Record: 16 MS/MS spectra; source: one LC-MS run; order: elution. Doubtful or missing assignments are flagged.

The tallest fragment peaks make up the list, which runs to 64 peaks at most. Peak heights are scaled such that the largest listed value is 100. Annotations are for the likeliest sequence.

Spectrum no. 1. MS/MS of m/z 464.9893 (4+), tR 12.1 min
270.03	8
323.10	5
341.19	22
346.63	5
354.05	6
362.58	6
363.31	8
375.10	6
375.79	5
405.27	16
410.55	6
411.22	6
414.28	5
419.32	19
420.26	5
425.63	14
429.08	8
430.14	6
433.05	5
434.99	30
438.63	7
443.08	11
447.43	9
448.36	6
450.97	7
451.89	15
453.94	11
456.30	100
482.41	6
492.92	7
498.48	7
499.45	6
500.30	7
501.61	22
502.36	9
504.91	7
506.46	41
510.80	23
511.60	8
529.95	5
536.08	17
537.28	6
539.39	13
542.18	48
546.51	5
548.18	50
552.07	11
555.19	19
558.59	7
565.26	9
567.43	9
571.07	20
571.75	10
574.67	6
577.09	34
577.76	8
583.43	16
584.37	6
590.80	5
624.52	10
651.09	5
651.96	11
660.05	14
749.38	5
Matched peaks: no assignments
Peptide call: none found
Precursor neutral mass: 1855.928 Da

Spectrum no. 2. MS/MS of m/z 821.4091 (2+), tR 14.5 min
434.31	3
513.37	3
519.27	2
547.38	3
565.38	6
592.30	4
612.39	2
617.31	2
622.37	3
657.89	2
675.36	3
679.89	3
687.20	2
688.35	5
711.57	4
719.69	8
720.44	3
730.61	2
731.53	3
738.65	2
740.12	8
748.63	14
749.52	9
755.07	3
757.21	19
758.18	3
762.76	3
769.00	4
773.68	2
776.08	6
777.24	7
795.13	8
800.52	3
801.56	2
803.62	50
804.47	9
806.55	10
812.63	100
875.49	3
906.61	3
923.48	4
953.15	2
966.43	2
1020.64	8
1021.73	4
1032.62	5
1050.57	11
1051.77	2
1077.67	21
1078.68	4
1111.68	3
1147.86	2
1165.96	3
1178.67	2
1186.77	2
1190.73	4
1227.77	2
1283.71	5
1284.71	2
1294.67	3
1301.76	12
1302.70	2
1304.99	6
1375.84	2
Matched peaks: 513.37 is y4, 612.39 is y5 +V, 749.52 is y6 +H, 806.55 is y7 +G, 1020.64 is y9 +TI, 1077.67 is y10 +G, 1190.73 is y11 +I, 1375.84 is y13 +AN, 757.21 is y14^2 +H, 565.38 is b5, 622.37 is b6 +G, 1301.76 is b12, 731.53 is y6-H2O, 434.31 is b4-H2O, 547.38 is b5-H2O, 875.49 is b9-H2O, 1111.68 is b11-H2O, 1283.71 is b12-H2O, 812.63 is precursor-H2O^2, 1021.73 is y9 iso1, 1078.68 is y10 iso1, 1302.70 is b12 iso1
Peptide call: EHANIGTIGHVD[Carbamidomethyl]HGK
Confidence: 60%
Alternatives: EHANIGTIGH[Carbamidomethyl]VDHGK - 10%
Precursor neutral mass: 1640.804 Da

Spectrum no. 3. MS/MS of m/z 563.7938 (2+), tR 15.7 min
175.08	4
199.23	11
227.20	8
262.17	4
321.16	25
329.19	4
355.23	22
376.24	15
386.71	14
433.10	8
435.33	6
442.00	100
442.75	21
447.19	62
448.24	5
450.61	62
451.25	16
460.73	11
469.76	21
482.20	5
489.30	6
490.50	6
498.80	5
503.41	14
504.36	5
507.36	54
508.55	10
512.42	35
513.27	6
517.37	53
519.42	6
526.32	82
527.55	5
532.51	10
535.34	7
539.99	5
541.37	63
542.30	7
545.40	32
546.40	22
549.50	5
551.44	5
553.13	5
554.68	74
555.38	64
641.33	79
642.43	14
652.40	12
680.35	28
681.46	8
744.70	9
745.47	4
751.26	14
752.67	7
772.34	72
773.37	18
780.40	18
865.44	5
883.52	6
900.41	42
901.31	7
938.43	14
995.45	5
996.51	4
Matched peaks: 175.08 is y1 +R, 262.17 is y2 +S, 376.24 is y3 +N, 447.19 is y4 +A, 641.33 is y5 +H[Carbamidomethyl], 321.16 is y5^2, 772.34 is y6 +M, 386.71 is y6^2, 900.41 is y7 +Q, 450.61 is y7^2, 507.36 is y8^2 +L, 227.20 is b2 +LL, 355.23 is b3 +Q, 680.35 is b5 +MH[Carbamidomethyl], 751.26 is b6 +A, 865.44 is b7 +N, 995.45 is y8-H2O, 199.23 is a2, 652.40 is a5, 554.68 is precursor-H2O^2, 448.24 is y4 iso1, 642.43 is y5 iso1, 681.46 is b5 iso1, 773.37 is y6 iso1, 901.31 is y7 iso1
Peptide call: LLQMH[Carbamidomethyl]ANSR
Confidence: 75%
Precursor neutral mass: 1125.573 Da

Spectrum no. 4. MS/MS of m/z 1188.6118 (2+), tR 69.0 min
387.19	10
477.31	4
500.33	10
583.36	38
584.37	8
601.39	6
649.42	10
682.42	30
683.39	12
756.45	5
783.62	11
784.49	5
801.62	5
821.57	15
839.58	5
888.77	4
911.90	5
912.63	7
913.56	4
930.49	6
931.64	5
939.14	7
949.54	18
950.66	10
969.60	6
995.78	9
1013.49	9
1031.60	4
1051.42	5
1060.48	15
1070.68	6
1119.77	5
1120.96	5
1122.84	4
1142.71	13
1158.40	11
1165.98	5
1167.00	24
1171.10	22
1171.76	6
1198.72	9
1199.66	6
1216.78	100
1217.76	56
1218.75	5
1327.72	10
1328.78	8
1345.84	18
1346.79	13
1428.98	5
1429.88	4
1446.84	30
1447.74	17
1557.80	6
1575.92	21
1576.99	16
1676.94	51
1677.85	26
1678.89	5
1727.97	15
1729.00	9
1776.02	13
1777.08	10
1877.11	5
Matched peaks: 477.31 is y5, 649.42 is y7 +TA, 821.57 is y9 +GD, 949.54 is y10 +K, 1119.77 is y12 +GI, 1216.78 is y13 +P, 1345.84 is y14 +E, 1446.84 is y15 +T, 1575.92 is y16 +E, 1676.94 is y17 +T, 1776.02 is y18 +V, 888.77 is y18^2, 1877.11 is y19 +T, 939.14 is y19^2, 995.78 is y20^2 +L, 1060.48 is y21^2 +E, 387.19 is b3 +[Carbamidomethyl]-TVE, 500.33 is b4 +L, 601.39 is b5 +T, 801.62 is b7 +VT, 930.49 is b8 +E, 1031.60 is b9 +T, 1727.97 is b16, 1198.72 is y13-H2O, 1327.72 is y14-H2O, 1428.98 is y15-H2O, 1557.80 is y16-H2O, 583.36 is b5-H2O, 682.42 is b6-H2O, 783.62 is b7-H2O, 912.63 is b8-H2O, 1013.49 is b9-H2O, 1142.71 is b10-H2O, 683.39 is b6-H2O iso1, 950.66 is y10 iso1, 1217.76 is y13 iso1, 1346.79 is y14 iso1, 1447.74 is y15 iso1, 1576.99 is y16 iso1, 1677.85 is y17 iso1, 1729.00 is b16 iso1, 1777.08 is y18 iso1
Peptide call: [Carbamidomethyl]-TVELTVTETEPGIKGDTATGATK
Confidence: 70%
Precursor neutral mass: 2375.209 Da

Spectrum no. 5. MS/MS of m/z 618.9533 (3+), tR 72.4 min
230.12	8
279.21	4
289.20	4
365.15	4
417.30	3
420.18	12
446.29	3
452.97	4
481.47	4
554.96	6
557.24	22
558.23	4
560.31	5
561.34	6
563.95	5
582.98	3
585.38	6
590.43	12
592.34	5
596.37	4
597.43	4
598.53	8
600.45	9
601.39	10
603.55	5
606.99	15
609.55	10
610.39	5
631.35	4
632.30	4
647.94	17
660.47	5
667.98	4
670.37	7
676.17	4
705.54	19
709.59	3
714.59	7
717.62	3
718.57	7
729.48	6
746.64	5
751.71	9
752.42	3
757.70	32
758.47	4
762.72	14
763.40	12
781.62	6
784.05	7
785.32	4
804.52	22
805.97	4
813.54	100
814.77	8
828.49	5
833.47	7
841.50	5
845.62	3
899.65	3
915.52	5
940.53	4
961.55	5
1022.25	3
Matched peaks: 289.20 is y3 +GGR, 420.18 is y4 +M, 557.24 is y5 +H, 670.37 is y6 +L, 833.47 is y7 +Y, 961.55 is y9 +GA, 590.43 is y11^2 +AF, 647.94 is y12^2 +D, 705.54 is y13^2 +N[Deamidated], 762.72 is y14^2 +D, 813.54 is y15^2 +T, 230.12 is b2 +TK, 446.29 is b4 +TD, 676.17 is b6 +N[Deamidated]D, 804.52 is y15-H2O^2, 558.23 is y5 iso1
Peptide call: TKTDN[Deamidated]DAFGAYLHMGGR
Confidence: 98%
Precursor error: +0.8 ppm; Protein: Elongation factor Ts (tsf, A6QGF7); Precursor neutral mass: 1853.838 Da

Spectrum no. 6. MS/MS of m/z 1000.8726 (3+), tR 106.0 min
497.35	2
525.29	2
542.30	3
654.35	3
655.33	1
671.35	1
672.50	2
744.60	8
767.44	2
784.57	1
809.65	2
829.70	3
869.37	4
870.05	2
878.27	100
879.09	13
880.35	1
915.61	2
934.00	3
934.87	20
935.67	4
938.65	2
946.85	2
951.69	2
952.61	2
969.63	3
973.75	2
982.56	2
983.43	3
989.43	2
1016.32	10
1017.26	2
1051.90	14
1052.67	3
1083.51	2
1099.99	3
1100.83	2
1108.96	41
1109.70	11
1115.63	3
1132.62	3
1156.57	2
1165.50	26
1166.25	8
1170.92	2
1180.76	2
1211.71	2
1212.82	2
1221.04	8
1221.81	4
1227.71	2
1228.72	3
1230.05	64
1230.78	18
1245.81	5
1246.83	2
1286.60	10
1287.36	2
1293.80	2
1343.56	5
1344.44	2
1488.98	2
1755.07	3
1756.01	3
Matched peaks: 744.60 is y13^2, 878.27 is y16^2 +PGI, 934.87 is y17^2 +I, 1016.32 is y18^2 +Y, 1051.90 is y19^2 +A, 1108.96 is y20^2 +N, 1230.05 is y22^2 +EI, 1286.60 is y23^2 +I, 542.30 is b5, 969.63 is b9, 1132.62 is b10 +Y, 1245.81 is b11 +I, 525.29 is b5-NH3, 952.61 is b9-NH3, 1115.63 is b10-NH3, 1228.72 is b11-NH3, 1165.50 is b21^2 or y21^2, 1246.83 is b11 iso1
Peptide call: LSNNIEINAYIPGIGHNLQ[Deamidated]EHSVVLVR
Confidence: 55%
Alternatives: LSNNIEINAYIPGIGHN[Deamidated]LQEHSVVLVR - 25%
Precursor neutral mass: 2999.596 Da

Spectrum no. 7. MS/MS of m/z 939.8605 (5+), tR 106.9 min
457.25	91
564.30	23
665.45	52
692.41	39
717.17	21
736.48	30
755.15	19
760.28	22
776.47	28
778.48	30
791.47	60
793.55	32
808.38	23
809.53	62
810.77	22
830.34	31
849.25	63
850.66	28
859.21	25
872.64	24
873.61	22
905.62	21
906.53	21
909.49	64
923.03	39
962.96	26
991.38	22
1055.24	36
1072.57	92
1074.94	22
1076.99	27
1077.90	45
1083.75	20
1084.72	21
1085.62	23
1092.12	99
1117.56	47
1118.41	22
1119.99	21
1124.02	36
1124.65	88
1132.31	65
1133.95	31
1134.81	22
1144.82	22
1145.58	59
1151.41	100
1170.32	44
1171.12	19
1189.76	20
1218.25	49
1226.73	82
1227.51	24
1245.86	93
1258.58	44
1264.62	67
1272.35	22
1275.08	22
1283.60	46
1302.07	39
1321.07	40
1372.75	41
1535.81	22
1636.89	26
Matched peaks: no assignments
Peptide call: unknown
Precursor neutral mass: 4694.266 Da

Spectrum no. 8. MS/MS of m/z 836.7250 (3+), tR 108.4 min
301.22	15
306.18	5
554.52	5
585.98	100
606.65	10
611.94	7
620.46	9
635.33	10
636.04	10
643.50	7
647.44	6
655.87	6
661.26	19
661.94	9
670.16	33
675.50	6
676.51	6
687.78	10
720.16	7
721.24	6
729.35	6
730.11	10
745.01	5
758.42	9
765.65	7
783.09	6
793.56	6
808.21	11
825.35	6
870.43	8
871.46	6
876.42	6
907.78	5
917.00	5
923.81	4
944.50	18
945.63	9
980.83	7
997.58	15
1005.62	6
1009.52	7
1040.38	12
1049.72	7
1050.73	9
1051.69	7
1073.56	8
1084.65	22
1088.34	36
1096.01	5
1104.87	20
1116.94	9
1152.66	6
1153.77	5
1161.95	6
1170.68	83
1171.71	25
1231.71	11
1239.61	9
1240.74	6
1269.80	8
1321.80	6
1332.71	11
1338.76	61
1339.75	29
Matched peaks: no assignments
Peptide call: no peptide assigned
Precursor neutral mass: 2507.153 Da

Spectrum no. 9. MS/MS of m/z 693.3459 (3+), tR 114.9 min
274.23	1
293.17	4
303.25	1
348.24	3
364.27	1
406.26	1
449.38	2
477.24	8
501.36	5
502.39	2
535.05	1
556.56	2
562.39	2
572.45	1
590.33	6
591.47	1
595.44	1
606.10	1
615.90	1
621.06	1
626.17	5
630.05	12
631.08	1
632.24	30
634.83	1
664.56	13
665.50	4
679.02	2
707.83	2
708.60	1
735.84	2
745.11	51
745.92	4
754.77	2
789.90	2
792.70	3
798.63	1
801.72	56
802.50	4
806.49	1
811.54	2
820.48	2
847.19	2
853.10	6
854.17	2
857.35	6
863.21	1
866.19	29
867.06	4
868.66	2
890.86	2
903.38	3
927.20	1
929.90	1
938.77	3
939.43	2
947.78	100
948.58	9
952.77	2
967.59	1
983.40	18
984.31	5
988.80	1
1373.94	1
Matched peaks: 501.36 is y4, 664.56 is y5 +Y, 811.54 is y6 +F, 556.56 is y9^2 +KDG, 630.05 is y10^2 +F, 745.11 is y12^2 +N[Deamidated]D, 801.72 is y13^2 +I, 866.19 is y14^2 +E, 947.78 is y15^2 +Y, 632.24 is y15^3, 348.24 is b3 +LAY, 477.24 is b4 +E, 590.33 is b5 +I, 820.48 is b7 +N[Deamidated]D, 562.39 is a5, 983.40 is y8 or y16^2, 502.39 is y4 iso1, 591.47 is b5 iso1, 665.50 is y5 iso1
Peptide call: LAYEIN[Deamidated]DFKDGFYNIVR
Confidence: 95%
Precursor error: +0.1 ppm; Protein: Small ribosomal subunit protein bS6 (rpsF, A6QE47); Precursor neutral mass: 2077.016 Da

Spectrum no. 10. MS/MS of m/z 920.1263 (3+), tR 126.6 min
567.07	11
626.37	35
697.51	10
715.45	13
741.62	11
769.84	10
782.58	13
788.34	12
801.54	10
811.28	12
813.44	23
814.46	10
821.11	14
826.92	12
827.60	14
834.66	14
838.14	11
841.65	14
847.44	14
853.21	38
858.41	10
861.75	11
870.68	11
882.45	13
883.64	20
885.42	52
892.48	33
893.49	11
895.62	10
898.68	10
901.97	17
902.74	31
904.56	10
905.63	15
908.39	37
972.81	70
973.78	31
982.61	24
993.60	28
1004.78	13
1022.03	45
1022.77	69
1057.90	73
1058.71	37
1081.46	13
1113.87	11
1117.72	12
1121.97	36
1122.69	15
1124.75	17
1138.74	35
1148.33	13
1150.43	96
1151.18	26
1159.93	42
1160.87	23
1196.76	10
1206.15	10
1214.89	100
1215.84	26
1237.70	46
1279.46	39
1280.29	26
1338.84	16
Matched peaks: 827.60 is y8, 908.39 is y17^2, 972.81 is y18^2 +E, 1022.77 is y19^2 +V, 1057.90 is y20^2 +A, 1121.97 is y21^2 +Q, 1214.89 is y23^2 +EG, 1279.46 is y24^2 +E, 715.45 is b7, 1150.43 is b22^2 or y22^2
Peptide call: SLEEGQAVEFEVVEGDRGPQAAN[Deamidated]VVK
Confidence: 40%
Alternatives: SLEEGQAVEFEVVEGDRGPQAANVVK via the M+1 peak - 20%; SLEEGQAVEFEVVEGDRGPQ[Deamidated]AANVVK - 15%
Precursor neutral mass: 2757.357 Da

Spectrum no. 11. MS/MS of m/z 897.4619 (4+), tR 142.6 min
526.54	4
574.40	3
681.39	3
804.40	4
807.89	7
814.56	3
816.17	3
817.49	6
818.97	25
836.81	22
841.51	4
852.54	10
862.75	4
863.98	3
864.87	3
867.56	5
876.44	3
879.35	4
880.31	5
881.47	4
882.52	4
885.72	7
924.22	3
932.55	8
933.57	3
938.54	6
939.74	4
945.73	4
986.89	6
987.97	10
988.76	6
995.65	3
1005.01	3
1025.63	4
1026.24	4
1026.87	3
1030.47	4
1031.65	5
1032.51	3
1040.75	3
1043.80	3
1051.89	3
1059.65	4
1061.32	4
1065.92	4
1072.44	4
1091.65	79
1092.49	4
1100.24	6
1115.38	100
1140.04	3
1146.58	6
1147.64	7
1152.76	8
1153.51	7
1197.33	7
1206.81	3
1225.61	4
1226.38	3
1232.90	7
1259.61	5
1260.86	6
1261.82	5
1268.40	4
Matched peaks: 574.40 is y6, 817.49 is y8 +EN, 932.55 is y9 +D, 1031.65 is y10 +V, 1146.58 is y11 +D, 1259.61 is y12 +L, 1115.38 is y31^3, 987.97 is b18^2, 1091.65 is y30^3 or b20-H2O^2, 933.57 is y9 iso1, 1032.51 is y10 iso1
Peptide call: MIAPVLEELAADYEGK[Carbamidomethyl]ADILKLDVDENPSTAAK
Confidence: 20%
Alternatives: [Carbamidomethyl]-MIAPVLEELAADYEGKADILKLDVDENPSTAAK - 10%; M[Carbamidomethyl]IAPVLEELAADYEGKADILKLDVDENPSTAAK - 10%; MIAPVLEELAADYE[Carbamidomethyl]GKADILKLDVDENPSTAAK - 10%
Precursor neutral mass: 3585.818 Da

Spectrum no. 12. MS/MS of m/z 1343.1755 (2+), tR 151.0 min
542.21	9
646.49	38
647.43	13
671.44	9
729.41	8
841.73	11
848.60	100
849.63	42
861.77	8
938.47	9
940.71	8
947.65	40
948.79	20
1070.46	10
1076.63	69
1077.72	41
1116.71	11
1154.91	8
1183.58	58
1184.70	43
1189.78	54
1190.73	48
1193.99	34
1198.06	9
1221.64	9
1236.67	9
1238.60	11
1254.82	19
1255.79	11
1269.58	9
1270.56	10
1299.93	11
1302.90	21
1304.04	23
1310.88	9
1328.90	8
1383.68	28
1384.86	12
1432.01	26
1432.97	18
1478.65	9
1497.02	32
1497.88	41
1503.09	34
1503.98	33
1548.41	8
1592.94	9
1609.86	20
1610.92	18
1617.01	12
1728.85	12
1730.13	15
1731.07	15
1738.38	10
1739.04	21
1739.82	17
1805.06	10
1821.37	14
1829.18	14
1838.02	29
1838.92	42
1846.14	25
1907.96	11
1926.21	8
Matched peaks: 646.49 is y6, 848.60 is y8 +SD, 947.65 is y9 +V, 1076.63 is y10 +E, 1189.78 is y11 +L, 1302.90 is y12 +I, 1432.01 is y13 +E, 1503.09 is y14 +A, 1730.13 is y16 +NI, 1193.99 is y22^2, 542.21 is b4, 671.44 is b5 +E, 841.73 is b7 +GI, 1070.46 is b9 +DN, 1183.58 is b10 +I, 1254.82 is b11 +A, 1383.68 is b12 +E, 1497.02 is b13 +I, 1609.86 is b14 +L, 1739.04 is b15 +E, 1838.02 is b16 +V, 938.47 is b8-H2O, 1236.67 is b11-H2O, 1592.94 is b14-NH3, 1907.96 is b17-NH3, 647.43 is y6 iso1, 849.63 is y8 iso1, 948.79 is y9 iso1, 1077.72 is y10 iso1, 1184.70 is b10 iso1, 1190.73 is y11 iso1, 1255.79 is b11 iso1, 1384.86 is b12 iso1, 1432.97 is y13 iso1, 1503.98 is y14 iso1, 1610.92 is b14 iso1, 1731.07 is y16 iso1
Peptide call: [Carbamidomethyl]-IENQEGIDNIAEILEVSDGLMVAR
Confidence: 70%
Precursor neutral mass: 2684.336 Da

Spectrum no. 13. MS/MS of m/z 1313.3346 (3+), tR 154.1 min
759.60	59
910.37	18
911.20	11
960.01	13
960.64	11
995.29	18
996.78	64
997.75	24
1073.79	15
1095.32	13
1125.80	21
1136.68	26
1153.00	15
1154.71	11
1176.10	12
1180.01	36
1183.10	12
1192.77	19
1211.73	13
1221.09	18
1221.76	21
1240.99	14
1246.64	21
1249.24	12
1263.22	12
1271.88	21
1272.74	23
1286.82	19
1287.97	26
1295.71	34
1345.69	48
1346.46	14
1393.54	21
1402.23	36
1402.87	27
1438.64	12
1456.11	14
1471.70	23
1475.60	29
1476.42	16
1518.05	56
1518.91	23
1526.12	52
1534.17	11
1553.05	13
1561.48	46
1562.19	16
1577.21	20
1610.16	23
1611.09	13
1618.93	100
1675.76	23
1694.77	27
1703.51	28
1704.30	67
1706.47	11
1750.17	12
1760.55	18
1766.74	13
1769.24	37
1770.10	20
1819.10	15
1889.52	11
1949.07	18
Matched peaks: no assignments
Peptide call: unidentified
Precursor neutral mass: 3936.982 Da

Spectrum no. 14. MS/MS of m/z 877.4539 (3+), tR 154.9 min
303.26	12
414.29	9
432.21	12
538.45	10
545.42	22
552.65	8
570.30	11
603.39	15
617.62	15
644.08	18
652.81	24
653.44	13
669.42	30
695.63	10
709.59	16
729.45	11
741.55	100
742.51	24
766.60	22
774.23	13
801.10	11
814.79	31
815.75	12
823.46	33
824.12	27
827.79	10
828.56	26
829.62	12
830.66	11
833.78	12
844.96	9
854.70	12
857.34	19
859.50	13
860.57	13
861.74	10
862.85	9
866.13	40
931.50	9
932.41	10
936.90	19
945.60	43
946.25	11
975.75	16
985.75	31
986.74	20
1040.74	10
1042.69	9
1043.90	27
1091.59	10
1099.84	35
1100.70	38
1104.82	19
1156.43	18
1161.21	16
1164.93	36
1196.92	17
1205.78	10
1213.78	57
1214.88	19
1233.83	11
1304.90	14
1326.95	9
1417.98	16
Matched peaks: no assignments
Peptide call: not identified
Precursor neutral mass: 2629.340 Da

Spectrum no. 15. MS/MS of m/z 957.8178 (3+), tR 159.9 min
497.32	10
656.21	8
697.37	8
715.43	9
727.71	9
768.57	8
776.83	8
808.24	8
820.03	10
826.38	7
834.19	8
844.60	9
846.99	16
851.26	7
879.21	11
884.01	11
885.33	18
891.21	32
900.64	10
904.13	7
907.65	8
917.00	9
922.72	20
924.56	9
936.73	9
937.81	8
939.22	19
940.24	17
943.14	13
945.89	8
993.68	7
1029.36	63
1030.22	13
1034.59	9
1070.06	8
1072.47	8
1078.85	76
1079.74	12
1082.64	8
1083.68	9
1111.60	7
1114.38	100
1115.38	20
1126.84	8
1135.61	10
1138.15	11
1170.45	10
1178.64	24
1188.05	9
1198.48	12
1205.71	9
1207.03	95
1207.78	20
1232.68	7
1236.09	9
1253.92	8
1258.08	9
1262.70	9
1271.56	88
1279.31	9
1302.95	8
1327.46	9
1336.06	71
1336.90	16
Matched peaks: 1029.36 is y19^2, 1078.85 is y20^2 +V, 1114.38 is y21^2 +A, 1178.64 is y22^2 +Q, 1207.03 is y23^2 +G, 1271.56 is y24^2 +E, 1336.06 is y25^2 +E, 715.43 is b7, 1207.78 is b23^2, 826.38 is y8-NH3, 1135.61 is y11-H2O, 768.57 is y15-H2O^2, 1070.06 is y20-H2O^2, 1072.47 is b10-H2O, 891.21 is y25^3 or y17^2
Peptide call: SLEEGQAVEFEVVEGDRGPQ[Deamidated]AANVVKL
Confidence: 50%
Alternatives: SLEEGQAVEFEVVEGDRGPQAAN[Deamidated]VVKL - 35%
Protein: Cold shock protein CspA (cspA, Q7A2R8); Precursor neutral mass: 2870.432 Da

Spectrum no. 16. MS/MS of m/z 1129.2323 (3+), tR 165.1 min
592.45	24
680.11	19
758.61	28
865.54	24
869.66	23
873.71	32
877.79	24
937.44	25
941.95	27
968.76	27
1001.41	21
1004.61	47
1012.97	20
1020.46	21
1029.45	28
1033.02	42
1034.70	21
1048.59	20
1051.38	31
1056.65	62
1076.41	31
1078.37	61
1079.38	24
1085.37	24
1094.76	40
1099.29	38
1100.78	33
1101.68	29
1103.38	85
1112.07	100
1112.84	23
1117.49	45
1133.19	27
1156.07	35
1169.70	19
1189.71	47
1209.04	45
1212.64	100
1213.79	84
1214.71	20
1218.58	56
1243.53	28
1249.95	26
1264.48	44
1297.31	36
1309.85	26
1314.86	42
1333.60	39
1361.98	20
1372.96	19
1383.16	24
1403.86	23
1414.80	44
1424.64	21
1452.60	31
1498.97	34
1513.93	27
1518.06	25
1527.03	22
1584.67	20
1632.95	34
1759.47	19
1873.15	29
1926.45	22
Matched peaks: 758.61 is y7, 873.71 is y8 +D, 1212.64 is y11 +PNQ, 1414.80 is y13 +TT, 1513.93 is y14 +V, 1085.37 is y20^2, 1004.61 is b9, 1873.15 is b17, 937.44 is b17^2, 1314.86 is b24^2, 869.66 is y16-H2O^2, 1133.19 is y21-H2O^2, 1213.79 is y11 iso1
Peptide call: FGSGWAWLVVNN[Deamidated]GQLEIVTTPNQDNPLTEGK
Confidence: 40%
Alternatives: FGSGWAWLVVN[Deamidated]NGQLEIVTTPNQDNPLTEGK - 30%; FGSGWAWLVVN[Deamidated]NGQLEIVTTPNQDNPITEGK - 10%; FGSGWAWLVVNNGQ[Deamidated]LEIVTTPNQDNPLTEGK - 5%
Precursor neutral mass: 3384.675 Da

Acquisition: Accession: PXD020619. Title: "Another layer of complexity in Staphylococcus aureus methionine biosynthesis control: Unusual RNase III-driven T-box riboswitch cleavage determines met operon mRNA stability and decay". Sample source (organism): Staphylococcus aureus subsp. aureus str. Newman. The sample: strain: Newman; material: cells; medium: chemically defined medium without methionine; treatment: methionine addition after methionine deprivation; dose: 10 mM methionine; time: 240 min after methionine addition; method: Orbitrap Elite, label-free. The protease used was trypsin. The fragments were produced by CID. Expect fragment mass errors of up to 0.5 m/z.